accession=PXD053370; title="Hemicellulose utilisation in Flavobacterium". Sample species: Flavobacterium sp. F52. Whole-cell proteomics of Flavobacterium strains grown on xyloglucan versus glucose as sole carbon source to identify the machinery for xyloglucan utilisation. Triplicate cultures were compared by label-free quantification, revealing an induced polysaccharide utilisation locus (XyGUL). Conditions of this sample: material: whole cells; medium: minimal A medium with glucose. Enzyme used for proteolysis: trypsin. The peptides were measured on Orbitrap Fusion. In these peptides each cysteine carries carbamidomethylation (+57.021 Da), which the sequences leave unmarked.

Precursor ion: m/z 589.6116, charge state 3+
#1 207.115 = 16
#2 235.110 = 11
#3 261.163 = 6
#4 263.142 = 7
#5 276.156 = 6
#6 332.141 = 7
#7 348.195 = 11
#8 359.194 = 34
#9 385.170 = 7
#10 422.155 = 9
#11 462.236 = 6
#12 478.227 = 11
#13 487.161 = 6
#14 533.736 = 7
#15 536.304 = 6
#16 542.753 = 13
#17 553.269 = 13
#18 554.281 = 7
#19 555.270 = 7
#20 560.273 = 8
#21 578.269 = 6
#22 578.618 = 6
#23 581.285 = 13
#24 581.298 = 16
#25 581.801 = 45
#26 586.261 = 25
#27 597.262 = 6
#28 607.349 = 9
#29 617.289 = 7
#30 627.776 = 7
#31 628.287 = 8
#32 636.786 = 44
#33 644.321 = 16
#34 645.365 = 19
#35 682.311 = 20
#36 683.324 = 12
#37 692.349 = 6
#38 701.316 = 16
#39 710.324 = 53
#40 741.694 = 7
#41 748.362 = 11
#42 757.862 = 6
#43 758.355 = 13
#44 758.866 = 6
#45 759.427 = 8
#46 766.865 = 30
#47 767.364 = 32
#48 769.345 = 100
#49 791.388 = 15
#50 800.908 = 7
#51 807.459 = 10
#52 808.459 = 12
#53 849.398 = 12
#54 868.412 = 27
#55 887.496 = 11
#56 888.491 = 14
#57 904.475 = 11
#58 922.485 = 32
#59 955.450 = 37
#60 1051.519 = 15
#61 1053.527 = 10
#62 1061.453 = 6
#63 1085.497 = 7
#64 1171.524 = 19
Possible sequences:
1. AYLFTSESVSEGHPDK	secure
Calculated monoisotopic mass: 1765.8159 Da
Mass error: -1.7 ppm
Bonds covered: 11 of 15
Residues the ladder does not order: A1-Y2, G12-H13, P14-K16
Assigned peaks: a2 207.115 | b2 235.110 | b3 348.195 | y3 359.194 | y7++ 385.170 | y9++ 478.227 | y10-H2O++ 533.736 | y10++ 542.753 | y5 553.269 | y11++ 586.261 | y12-H2O++ 627.776 | y12-NH3++ 628.287 | y12++ 636.786 | y6 682.311 | y13-H2O++ 701.316 | y13++ 710.324 | y14-H2O++ 757.862 | y14-NH3++ 758.355 | y14++ 766.865 | y14++ 13C 767.364 | y7 769.345 | y8 868.412 | y9 955.450 | b10 1085.497 | y11 1171.524
Likely also present: KEDSIAFLEK, 2+, precursor 590.31. Ions: y2 276.156 | y4 536.304 | y5 607.349 | b6 644.321 | b7 791.388 | y7 807.459 | b8 904.475 | y8 922.485